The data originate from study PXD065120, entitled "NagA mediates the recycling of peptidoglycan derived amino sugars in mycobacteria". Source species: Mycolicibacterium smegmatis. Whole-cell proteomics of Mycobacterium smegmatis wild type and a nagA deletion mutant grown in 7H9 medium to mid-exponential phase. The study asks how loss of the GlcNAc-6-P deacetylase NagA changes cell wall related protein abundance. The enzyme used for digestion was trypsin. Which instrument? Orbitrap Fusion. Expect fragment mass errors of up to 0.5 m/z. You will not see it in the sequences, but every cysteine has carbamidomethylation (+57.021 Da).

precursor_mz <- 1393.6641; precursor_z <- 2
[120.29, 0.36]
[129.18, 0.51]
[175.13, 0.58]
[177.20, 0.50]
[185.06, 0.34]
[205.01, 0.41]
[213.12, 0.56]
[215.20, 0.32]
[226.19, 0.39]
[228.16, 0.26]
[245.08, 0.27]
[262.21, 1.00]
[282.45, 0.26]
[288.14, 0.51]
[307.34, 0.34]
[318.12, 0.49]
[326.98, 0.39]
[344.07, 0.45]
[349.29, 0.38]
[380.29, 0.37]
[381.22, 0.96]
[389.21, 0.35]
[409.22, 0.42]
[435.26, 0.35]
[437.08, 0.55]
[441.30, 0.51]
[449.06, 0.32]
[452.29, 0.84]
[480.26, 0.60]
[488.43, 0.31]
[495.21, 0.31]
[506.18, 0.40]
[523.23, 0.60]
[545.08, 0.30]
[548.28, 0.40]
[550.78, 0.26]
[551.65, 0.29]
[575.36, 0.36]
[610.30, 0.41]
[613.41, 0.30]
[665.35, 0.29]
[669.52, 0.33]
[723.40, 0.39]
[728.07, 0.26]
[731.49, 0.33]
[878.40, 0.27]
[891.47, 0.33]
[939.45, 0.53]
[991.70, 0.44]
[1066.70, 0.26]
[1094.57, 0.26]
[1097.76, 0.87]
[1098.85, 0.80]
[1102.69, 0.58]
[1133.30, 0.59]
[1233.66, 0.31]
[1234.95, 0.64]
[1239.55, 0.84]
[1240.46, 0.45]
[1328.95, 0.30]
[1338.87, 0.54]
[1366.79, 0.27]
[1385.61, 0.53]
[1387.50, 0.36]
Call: GFGFIAPDGGAPDVFVHYSEISGSGFR
Reliability: 99%
Other contenders: none
Precursor error: +0.0 ppm | Explained intensity: 34% | Bond coverage: 12 of 26 | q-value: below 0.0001 | Protein match: Probable cold shock protein A (MSMEG_0559, A0QPY2) | Location: 14-40 | Neutral mass: 2785.314 Da
Annotation:
175.13: y1
177.20: a2
205.01: b2
245.08: b3-NH3
262.21: b3
381.22: a4
409.22: b4
523.23: y5
610.30: y6
723.40: y7
891.47: a10
939.45: y9
991.70: y19++
1097.76: y21++
1133.30: y22++
1239.55: y11
1240.46: y11 iso1